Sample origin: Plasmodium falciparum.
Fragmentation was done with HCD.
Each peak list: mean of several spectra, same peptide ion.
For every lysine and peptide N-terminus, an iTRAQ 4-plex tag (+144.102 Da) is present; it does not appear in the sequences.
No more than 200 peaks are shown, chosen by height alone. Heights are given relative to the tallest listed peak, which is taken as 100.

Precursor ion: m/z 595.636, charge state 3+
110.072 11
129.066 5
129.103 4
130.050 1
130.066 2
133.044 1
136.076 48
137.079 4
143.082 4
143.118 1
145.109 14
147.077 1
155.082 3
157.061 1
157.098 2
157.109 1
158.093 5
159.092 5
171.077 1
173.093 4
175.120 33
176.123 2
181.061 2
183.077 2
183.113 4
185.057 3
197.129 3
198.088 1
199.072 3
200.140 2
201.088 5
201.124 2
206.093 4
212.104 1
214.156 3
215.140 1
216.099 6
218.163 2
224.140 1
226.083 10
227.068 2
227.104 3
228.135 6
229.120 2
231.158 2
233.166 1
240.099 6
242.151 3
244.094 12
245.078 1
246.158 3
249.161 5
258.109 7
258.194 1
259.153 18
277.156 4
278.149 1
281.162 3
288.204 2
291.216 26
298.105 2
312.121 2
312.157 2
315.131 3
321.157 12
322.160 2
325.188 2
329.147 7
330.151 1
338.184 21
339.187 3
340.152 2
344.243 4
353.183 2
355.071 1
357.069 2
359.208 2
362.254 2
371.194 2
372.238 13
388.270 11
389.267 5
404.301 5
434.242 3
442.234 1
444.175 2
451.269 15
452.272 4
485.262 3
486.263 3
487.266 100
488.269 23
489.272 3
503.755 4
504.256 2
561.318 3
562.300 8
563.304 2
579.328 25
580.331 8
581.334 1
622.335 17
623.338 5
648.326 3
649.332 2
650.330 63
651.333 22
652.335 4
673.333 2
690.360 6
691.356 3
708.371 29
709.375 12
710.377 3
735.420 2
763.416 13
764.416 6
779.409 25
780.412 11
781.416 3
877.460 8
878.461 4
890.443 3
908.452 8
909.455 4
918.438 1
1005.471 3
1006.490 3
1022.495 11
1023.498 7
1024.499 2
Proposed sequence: NIDYINEAEQIYR
ID confidence: firm, 99%
Modified residues: only the fixed ones; Formula: C76[13C]3H121N20[15N]O26; Explained intensity: 82%; Cleavages seen: 12 of 12
Assignments:
  136.076 imm(Y)
  137.079 imm(Y) iso1
  145.109 cleaved tag
  157.109 y1-18
  158.093 y1-17
  173.093 internal EA-28
  175.120 y1
  176.123 y1 iso1
  183.077 internal EA-18
  200.140 internal IN-28
  201.088 internal EA
  201.124 internal ID-28
  214.156 internal QI-28
  216.099 internal NE-28
  226.083 internal NE-18
  228.135 internal IN
  229.120 internal ID
  231.158 a1
  240.099 internal EQ-18
  242.151 internal QI
  244.094 internal NE
  249.161 internal YI-28
  258.109 internal EQ
  259.153 b1
  277.156 internal YI
  315.131 internal NEA
  321.157 y2-17
  322.160 y2-17 iso1
  329.147 internal AEQ
  330.151 internal AEQ iso1
  338.184 y2
  339.187 y2 iso1
  344.243 a2
  353.183 internal EQI-18
  371.194 internal EQI
  372.238 b2
  434.242 y3-17
  442.234 internal AEQI
  444.175 internal NEAE
  451.269 y3
  452.272 y3 iso1
  487.266 b3
  488.269 b3 iso1
  489.272 b3 iso2
  561.318 y4-18
  562.300 y4-17
  563.304 y4-17 iso1
  579.328 y4
  580.331 y4 iso1
  581.334 y4 iso2
  622.335 a4
  623.338 a4 iso1
  650.330 b4
  651.333 b4 iso1
  652.335 b4 iso2
  690.360 y5-18
  691.356 y5-18 iso1
  708.371 y5
  709.375 y5 iso1
  710.377 y5 iso2
  735.420 a5
  763.416 b5
  764.416 b5 iso1
  779.409 y6
  780.412 y6 iso1
  781.416 y6 iso2
  877.460 b6
  878.461 b6 iso1
  890.443 y7-18
  908.452 y7
  909.455 y7 iso1
  1005.471 y8-17
  1006.490 y8-17 iso1
  1022.495 y8
  1023.498 y8 iso1
  1024.499 y8 iso2